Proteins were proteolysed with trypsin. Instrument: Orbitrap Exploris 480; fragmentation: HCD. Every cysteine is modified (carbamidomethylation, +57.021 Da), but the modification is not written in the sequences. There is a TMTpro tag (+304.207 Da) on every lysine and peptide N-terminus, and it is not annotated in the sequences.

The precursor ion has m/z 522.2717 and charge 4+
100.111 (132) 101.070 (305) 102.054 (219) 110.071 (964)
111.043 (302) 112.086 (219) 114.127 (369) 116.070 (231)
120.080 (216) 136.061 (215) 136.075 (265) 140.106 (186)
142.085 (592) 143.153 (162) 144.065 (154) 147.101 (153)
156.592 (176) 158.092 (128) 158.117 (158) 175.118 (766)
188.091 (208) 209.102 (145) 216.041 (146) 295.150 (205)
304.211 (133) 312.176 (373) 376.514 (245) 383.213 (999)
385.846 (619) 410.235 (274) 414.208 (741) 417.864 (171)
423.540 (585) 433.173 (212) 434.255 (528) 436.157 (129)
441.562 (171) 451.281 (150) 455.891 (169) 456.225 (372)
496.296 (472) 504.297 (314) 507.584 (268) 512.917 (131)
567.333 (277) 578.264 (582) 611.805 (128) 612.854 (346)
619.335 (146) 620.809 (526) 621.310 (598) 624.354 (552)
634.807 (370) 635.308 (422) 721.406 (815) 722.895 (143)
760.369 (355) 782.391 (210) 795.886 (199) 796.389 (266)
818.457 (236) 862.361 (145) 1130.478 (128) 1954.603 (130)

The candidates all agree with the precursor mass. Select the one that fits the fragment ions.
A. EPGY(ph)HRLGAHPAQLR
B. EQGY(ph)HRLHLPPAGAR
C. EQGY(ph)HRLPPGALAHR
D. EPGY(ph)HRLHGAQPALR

The answer is EQGY(ph)HRLPPGALAHR, option C. b and y ions matched: 4 for A, 10 for B, 20 for C and 2 for D.

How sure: 0.99
Peak labels: y1 +R at 175.118, y2 +H at 312.176, y2^2 at 156.592, y3 +A at 383.213, y4 +L at 496.296, y5 +A at 567.333, y6 +G at 624.354, y7 +P at 721.406, y8 +P at 818.457, y11^2 +HRL at 612.854, b1 +E at 434.255, b3 +QG at 619.335, b4 +Y(ph) at 862.361, b6^2 +HR at 578.264, b6^3 at 385.846, b7^2 +L at 634.807, b7^3 at 423.540, b8^3 +P at 455.891, b10^2 +PG at 760.369, b11^2 +A at 795.886, y1-17 at 158.092, y2-17 at 295.150, AH internal at 209.102, PGALA internal at 410.235, immonium Q at 101.070, immonium E at 102.054, immonium H at 110.071, immonium R-17 at 112.086, immonium Y at 136.075, immonium Y(ph) at 216.041, b7^2 13C at 635.308, b11^2 13C at 796.389